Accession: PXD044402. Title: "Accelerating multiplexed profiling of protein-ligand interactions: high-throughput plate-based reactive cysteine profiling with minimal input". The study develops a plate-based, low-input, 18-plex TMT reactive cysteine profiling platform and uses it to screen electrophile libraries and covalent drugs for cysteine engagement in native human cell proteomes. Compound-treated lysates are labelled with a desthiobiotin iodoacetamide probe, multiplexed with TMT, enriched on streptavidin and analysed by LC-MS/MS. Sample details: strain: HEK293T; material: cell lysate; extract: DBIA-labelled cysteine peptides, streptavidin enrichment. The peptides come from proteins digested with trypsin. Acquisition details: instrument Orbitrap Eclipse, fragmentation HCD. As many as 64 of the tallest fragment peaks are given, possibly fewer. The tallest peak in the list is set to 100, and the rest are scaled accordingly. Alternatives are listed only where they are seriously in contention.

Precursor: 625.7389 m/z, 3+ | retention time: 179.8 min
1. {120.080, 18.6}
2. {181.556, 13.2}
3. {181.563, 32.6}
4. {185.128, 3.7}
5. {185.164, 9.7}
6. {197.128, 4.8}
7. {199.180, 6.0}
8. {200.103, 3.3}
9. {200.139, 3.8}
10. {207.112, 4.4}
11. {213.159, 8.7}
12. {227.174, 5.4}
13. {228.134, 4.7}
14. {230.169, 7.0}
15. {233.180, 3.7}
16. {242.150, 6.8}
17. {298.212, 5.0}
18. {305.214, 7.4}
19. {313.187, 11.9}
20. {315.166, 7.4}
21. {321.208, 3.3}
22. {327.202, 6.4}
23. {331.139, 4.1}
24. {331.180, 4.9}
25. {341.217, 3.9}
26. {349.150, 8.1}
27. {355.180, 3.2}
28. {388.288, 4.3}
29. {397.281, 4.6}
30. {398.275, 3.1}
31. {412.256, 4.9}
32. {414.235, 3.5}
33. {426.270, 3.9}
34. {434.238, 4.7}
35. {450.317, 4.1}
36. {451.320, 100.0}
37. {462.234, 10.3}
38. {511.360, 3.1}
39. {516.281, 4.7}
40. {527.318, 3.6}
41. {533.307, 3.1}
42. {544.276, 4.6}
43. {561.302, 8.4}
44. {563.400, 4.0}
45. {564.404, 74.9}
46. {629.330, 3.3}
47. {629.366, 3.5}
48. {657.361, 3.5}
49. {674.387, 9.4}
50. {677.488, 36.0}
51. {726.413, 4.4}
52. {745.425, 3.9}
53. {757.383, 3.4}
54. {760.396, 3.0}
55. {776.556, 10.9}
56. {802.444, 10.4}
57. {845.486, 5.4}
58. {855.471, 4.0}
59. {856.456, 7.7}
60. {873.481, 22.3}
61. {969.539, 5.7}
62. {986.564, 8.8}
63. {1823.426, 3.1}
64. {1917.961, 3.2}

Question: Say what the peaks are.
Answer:
451.32,y(1)
564.40,y(2)
677.49,y(3)
776.56,y(4)
349.15,b(3)
462.23,b(4)
561.30,b(5)
674.39,b(6)
802.44,b(7)
873.48,b(8)
986.56,b(9)
331.14,b(3)-H2O
544.28,b(5)-NH3
657.36,b(6)-NH3
855.47,b(8)-H2O
856.46,b(8)-NH3
969.54,b(9)-NH3
207.11,a(2)
434.24,a(4)
533.31,a(5)
845.49,a(8)
185.13,internal-AL
185.16,internal-LV-CO
199.18,internal-LL-CO
200.10,internal-QA
200.14,internal-NL-CO
213.16,internal-LV
227.17,internal-LL
228.13,internal-NL
242.15,internal-LQ
298.21,internal-ALL
313.19,internal-LQA
315.17,internal-SNL
327.20,internal-NLV
341.22,internal-VLQ
397.28,internal-ALLV
412.26,internal-VLQA
414.24,internal-SNLV
426.27,internal-LQAL
120.08,imm(F)
305.21,cleaved tag

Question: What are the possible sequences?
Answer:
  FSNLVLQALLVLLK[TMTpro]	secure

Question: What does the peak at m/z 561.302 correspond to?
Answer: mz=561.302; ion=b(5); description=the first 5 residues (FSNLV), charge 1+